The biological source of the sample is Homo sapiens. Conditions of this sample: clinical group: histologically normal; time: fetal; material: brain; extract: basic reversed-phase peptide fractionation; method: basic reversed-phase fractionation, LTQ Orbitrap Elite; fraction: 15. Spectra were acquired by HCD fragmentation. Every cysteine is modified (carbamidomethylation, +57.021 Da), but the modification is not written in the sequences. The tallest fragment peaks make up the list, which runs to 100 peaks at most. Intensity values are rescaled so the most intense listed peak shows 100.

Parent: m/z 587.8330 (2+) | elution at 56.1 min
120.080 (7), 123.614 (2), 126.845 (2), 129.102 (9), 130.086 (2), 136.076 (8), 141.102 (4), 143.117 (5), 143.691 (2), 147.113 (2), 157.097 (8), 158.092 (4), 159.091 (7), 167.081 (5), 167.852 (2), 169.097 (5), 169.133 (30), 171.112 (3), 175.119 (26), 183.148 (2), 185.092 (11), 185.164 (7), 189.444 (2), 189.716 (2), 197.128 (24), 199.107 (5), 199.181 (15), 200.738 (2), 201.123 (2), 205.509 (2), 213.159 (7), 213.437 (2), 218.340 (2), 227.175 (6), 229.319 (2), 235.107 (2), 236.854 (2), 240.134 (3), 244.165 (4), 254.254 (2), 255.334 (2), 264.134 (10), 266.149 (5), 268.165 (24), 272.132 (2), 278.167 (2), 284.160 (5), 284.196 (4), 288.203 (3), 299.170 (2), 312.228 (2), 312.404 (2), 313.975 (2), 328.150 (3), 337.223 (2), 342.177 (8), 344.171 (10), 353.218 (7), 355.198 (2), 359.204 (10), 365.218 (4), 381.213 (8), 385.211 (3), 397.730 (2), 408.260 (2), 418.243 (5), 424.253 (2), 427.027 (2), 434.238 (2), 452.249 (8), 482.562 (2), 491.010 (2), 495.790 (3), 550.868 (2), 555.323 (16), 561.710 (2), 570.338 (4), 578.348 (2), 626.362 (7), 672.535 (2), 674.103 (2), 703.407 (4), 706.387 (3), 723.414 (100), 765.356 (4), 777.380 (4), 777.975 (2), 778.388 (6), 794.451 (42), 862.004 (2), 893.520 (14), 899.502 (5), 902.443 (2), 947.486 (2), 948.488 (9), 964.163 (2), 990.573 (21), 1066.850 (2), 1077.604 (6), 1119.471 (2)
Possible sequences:
1. PSPVAPAPVPSR (0.99)
PTMs: none
Chemical formula: C53H87N15O15
Theoretical neutral mass: 1173.6506 Da
Error: +0.7 ppm
Intensity explained: 67%
Cleavages seen: 9 of 11
Protein match: Jupiter microtubule associated homolog 1 (JPT1, Q9UK76)
Residues: 130-141
Labelled peaks:
  723.414 y7
  794.451 y8
  169.133 int. PV-CO
  175.119 y1
  268.165 int. PVA
  197.128 int. PV
  990.573 y10
  555.323 y5
  893.520 y9
  185.092 b2
  359.204 y3
  264.134 b3-H2O
  381.213 b4
  157.097 a2
  342.177 y3-NH3
  452.249 b5
  353.218 a4
  626.362 y6
  1077.604 y11
  266.149 int. PAP
  143.117 int. VA-CO
  169.097 int. AP
  167.081 b2-H2O
  284.160 int. SPV
  141.102 int. AP-CO
  365.218 int. PVAP
  158.092 y1-NH3
  706.387 y7-NH3
  171.112 int. VA
  240.134 int. APA
  495.790 y10²⁺
  397.730 y8²⁺
  424.253 a5
  355.198 int. SPVA
  434.238 b5-H2O